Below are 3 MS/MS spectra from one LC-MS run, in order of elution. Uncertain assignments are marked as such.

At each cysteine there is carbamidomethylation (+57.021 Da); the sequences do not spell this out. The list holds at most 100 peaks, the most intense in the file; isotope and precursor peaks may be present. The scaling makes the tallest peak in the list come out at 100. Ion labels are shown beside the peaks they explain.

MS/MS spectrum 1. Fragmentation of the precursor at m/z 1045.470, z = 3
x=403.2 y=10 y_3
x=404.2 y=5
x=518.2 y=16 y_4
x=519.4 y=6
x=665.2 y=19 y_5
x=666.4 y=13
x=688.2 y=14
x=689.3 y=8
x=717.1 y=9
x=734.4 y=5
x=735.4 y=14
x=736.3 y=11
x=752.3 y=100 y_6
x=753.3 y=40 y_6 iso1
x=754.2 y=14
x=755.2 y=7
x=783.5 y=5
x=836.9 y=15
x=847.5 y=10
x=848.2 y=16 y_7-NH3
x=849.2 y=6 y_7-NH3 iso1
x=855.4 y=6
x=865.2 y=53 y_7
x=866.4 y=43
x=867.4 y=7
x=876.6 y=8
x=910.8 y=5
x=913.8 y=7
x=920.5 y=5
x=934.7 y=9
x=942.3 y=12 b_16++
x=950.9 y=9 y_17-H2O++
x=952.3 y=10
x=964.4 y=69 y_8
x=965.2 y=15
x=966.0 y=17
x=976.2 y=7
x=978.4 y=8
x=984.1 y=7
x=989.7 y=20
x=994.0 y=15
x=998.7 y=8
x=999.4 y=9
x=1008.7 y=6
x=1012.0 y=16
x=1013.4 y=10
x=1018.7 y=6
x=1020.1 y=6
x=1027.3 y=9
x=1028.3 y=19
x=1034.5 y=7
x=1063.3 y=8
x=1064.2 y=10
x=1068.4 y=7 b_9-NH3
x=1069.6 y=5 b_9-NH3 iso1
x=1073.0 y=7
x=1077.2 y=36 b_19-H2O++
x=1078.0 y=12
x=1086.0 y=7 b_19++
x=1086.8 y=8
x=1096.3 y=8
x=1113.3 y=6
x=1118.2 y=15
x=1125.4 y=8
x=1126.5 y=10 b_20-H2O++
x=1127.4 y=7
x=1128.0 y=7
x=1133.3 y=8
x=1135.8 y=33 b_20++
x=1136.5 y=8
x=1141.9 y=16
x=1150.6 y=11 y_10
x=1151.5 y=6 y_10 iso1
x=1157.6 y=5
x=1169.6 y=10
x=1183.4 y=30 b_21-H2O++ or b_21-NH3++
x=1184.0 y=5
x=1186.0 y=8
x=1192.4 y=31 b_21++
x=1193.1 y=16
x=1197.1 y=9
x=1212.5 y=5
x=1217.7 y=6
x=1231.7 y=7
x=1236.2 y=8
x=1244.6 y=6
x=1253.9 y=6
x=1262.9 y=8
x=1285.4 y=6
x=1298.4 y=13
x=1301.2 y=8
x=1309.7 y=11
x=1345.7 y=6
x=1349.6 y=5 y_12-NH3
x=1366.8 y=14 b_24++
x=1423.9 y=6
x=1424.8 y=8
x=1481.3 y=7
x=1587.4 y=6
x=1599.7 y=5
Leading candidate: M[+15.9949]FFDAELSQMQTHVSDTSVVLSM[+15.9949]DNNR
Conf.: toss-up
Other candidates: MFFDAELSQM[+15.9949]QTHVSDTSVVLSM[+15.9949]DNNR, long shot

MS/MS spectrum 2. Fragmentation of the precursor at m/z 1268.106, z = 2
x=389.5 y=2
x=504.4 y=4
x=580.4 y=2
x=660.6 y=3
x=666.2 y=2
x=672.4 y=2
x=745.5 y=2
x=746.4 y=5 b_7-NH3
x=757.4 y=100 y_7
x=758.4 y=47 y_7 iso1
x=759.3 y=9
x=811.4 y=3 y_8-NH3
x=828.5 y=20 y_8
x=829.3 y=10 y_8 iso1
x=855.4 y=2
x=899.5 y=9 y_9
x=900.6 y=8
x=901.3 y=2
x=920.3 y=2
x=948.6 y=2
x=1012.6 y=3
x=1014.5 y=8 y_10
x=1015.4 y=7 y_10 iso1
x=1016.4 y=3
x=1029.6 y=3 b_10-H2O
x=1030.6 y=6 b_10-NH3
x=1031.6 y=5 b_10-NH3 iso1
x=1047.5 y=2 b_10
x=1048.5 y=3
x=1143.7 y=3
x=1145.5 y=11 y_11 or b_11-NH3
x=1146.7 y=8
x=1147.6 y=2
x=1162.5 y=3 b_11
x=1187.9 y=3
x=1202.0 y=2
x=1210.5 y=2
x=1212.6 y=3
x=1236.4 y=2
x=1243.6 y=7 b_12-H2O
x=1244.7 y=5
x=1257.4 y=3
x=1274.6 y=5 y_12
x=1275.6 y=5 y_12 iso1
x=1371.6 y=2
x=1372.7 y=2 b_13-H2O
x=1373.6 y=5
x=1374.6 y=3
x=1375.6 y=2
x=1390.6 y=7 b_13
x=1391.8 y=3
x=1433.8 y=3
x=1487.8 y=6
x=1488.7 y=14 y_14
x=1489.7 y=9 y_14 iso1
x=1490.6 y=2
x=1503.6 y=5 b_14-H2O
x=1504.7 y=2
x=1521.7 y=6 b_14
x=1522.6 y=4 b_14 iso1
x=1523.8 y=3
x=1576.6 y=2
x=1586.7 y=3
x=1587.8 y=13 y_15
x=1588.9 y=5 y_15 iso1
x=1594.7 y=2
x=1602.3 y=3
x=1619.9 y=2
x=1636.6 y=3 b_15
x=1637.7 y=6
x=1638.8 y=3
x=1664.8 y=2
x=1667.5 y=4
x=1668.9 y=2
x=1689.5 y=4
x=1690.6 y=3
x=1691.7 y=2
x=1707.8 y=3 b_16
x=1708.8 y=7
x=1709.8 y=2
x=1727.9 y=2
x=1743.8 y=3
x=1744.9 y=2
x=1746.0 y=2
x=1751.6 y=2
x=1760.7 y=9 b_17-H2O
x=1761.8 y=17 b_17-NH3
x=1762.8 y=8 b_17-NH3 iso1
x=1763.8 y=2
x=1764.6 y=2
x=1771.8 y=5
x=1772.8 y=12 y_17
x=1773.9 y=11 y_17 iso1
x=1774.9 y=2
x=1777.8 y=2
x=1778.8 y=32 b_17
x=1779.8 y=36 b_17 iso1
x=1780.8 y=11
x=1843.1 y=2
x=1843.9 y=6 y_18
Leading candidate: EFSSQLAGQVN[+0.9840]VEMDAAPGVDLTR
Conf.: very likely
Modifications: deamidation on N11; Chemical formula: C107H171N29O40S; Bond coverage: 11 of 23

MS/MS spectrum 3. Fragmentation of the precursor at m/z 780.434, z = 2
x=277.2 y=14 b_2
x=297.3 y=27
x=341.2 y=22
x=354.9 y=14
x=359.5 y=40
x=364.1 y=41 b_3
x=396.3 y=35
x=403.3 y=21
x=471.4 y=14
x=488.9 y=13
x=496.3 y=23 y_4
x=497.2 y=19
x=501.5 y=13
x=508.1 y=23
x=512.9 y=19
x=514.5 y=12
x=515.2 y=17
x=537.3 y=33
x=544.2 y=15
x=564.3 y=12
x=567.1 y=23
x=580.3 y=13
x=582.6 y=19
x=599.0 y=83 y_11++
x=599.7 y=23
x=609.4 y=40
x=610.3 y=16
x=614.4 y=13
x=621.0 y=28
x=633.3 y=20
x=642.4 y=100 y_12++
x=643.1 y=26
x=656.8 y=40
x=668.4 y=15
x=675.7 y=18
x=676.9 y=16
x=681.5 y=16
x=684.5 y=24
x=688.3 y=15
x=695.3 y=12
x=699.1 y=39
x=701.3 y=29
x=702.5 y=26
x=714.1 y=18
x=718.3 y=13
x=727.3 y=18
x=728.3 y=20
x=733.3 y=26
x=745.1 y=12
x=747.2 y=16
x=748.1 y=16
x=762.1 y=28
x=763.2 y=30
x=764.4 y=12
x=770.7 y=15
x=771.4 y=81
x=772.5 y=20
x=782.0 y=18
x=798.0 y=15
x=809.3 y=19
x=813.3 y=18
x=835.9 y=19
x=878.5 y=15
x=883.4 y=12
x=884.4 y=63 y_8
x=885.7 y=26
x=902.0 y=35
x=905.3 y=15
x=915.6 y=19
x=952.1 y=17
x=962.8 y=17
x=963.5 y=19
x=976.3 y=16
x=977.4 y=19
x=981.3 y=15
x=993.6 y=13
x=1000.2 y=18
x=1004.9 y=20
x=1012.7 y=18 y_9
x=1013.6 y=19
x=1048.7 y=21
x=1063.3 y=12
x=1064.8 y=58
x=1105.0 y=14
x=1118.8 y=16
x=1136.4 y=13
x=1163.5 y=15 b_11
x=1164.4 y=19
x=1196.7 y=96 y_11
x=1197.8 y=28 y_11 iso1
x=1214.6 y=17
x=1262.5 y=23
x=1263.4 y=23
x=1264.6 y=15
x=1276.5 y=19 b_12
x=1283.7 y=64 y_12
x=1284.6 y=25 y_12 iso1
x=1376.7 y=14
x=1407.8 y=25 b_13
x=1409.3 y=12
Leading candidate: LYSPSQIGAFVLMK[+6.0201]
Conf.: near certain
Modifications: a heavy SILAC label on K14; Chemical formula: C67[13C]6H116N16O19S; Bond coverage: 8 of 13

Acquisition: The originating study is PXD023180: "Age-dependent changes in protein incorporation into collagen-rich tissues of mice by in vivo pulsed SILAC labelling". Species: Mus musculus. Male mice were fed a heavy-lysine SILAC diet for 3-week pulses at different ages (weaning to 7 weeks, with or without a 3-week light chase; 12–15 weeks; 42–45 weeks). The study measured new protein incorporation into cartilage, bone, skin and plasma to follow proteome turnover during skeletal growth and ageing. Bone/cartilage: DTT/IAA, 4 M GuHCl, trypsin; plasma and cryomilled skin: urea/SDS extraction, methanol/chloroform precipitation, trypsin; C18 SPE. Nano-LC (50 cm EASY-Spray, 60 min gradient) on Orbitrap Fusion Lumos or Q Exactive HF. Sample details: treatment: pulsed SILAC heavy lysine diet. Peptides were produced with trypsin as the protease. The fragments were produced by CID. The fragment scans are low resolution (about ±0.5 m/z).